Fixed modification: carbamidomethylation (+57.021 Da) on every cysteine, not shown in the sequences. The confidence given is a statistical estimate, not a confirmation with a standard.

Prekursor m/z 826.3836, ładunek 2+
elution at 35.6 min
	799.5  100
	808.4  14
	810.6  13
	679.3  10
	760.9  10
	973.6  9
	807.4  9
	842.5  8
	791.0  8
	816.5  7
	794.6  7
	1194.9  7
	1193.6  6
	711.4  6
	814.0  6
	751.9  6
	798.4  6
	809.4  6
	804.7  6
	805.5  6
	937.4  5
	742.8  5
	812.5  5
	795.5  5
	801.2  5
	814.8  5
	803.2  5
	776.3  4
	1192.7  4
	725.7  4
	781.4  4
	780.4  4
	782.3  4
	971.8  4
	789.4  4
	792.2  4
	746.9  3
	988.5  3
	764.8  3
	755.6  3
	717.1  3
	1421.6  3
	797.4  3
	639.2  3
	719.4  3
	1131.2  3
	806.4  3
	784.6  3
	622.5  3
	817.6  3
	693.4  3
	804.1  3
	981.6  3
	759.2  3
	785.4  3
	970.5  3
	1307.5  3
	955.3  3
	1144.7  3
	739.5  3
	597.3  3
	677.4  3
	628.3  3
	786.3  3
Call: FVSSSSSGAYGGGYGGVL (confidence 90%)
PTMs: none
Chemical formula: C73H106N18O26
Calculated monoisotopic mass: 1650.7526 Da
Intensity explained: 14%
Cleavages seen: 6 of 17
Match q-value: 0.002
Source protein: Keratin, type I cytoskeletal 19 (KRT19, P08727)
Location: 52-69
Observed mass: 1650.753 Da
Specificity: one end was not made by the enzyme
Residues the ladder does not order: F1-S7, G12-G16, V17-L18
Identified fragments: 622.5 = y7; 679.3 = y8; 711.4 = a8; 739.5 = b8; 810.6 = b9; 842.5 = y9; 970.5 = y11; 973.6 = b10; 1421.6 = b16

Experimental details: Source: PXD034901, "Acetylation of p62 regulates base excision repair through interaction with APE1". The sample derives from Homo sapiens. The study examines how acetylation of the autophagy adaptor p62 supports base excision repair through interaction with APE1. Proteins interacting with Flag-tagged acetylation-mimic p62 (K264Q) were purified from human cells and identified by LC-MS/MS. Conditions of this sample: material: cells; genotype: Flag-p62 K264Q (acetylation-mimic) expression; treatment: pull-down bait Flag-p62-K264Q; extract: Flag-M2 affinity purification. For digestion, trypsin was used. These are CID spectra acquired on LTQ Orbitrap Elite. Fragment m/z values are accurate only to about 0.5.